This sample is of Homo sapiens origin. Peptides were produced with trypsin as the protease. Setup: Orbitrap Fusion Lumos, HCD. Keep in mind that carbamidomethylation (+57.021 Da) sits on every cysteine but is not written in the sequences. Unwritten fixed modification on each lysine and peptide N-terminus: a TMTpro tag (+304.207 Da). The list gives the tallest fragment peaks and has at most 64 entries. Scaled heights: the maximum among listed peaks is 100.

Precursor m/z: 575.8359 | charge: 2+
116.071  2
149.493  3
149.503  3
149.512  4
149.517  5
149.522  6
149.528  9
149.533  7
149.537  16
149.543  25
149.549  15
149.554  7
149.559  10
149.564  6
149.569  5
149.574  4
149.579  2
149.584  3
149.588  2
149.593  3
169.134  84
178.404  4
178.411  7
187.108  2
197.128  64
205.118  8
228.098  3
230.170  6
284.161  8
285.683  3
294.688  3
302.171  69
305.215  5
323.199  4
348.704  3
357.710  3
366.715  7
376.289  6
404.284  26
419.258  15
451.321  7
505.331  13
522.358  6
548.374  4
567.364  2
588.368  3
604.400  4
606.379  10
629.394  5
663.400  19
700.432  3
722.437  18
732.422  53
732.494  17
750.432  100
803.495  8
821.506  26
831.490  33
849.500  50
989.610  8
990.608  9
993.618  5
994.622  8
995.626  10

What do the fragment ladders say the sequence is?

A precursor at m/z 575.8359 with charge 2+ means a neutral mass of 1149.657 Da.

Series: b; read from: N-terminus; start: a proton (1.007):
b1 404.284: +403.277 = V with the terminal +304.21
b2 505.331: +101.047 = T
b3 606.379: +101.048 = T
b4 663.400: +57.021 = G
b5 750.432: +87.032 = S
b6 849.500: +99.068 = V
Step from the final b ion to the whole peptide (MH+ - H2O): 283.15 = an unassigned stretch

That gives VTTGSV<gap 283.15>; these steps do not settle the rest.

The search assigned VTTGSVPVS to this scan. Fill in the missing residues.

The gap of 283.15 is PVS, calculated 283.153.
Peptide mass: 1149.657 Da (calculated).

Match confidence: 99%
Interpreted peaks:
y2 +VS	205.12
y3 +P	302.17
b1 +V	404.28
b2 +T	505.33
b3 +T	606.38
b4 +G	663.40
b5 +S	750.43
b6 +V	849.50
y2-H2O	187.11
y3-H2O	284.16
b3-H2O	588.37
b5-H2O	732.42
b6-H2O	831.49
a1	376.29
a5	722.44
a6	821.51
VP-CO internal	169.13
VP internal	197.13
cleaved tag	305.22